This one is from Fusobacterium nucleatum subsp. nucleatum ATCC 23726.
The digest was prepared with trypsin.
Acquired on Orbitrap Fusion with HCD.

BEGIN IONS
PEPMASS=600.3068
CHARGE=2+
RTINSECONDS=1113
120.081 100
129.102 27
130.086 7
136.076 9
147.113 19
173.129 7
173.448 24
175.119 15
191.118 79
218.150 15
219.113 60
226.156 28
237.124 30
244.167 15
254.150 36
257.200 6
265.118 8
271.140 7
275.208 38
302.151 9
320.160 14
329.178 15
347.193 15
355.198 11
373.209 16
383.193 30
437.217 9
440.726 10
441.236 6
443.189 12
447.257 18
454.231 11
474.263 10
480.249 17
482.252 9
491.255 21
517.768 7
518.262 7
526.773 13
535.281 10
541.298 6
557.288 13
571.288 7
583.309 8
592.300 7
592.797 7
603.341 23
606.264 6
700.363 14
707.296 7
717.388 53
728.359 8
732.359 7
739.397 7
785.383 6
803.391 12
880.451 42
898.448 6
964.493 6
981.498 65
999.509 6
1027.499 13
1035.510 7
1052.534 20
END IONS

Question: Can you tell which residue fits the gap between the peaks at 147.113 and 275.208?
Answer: The gap is 128.095, which matches lysine (K), residue mass 128.095.

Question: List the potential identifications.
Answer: FATYNK[Formyl]GDKK - 0.90

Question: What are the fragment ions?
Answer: {"y1+": 147.113, "y2+": 275.208, "y4+": 447.257, "y5+": 603.341, "y6+": 717.388, "y7+": 880.451, "y7++": 440.726, "y8+": 981.498, "y8++": 491.255, "y9+": 1052.534, "y9++": 526.773, "b2+": 219.113, "b3+": 320.160, "y1-H2O+": 129.102, "y1-NH3+": 130.086, "y3-NH3+": 373.209, "y6-NH3+": 700.363, "y8-H2O++": 482.252, "y9-NH3+": 1035.510, "y9-H2O++": 517.768, "y9-NH3++": 518.262, "b3-H2O+": 302.151, "a2+": 191.118, "internal-TY-CO": 237.124, "internal-TY": 265.118, "internal-NK[Formyl]": 271.140, "internal-NK[Formyl]GD": 443.189, "imm(F)": 120.081, "imm(Y)": 136.076}

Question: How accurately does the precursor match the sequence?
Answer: Calculated m/z 600.3064 implies an error of +0.7 ppm.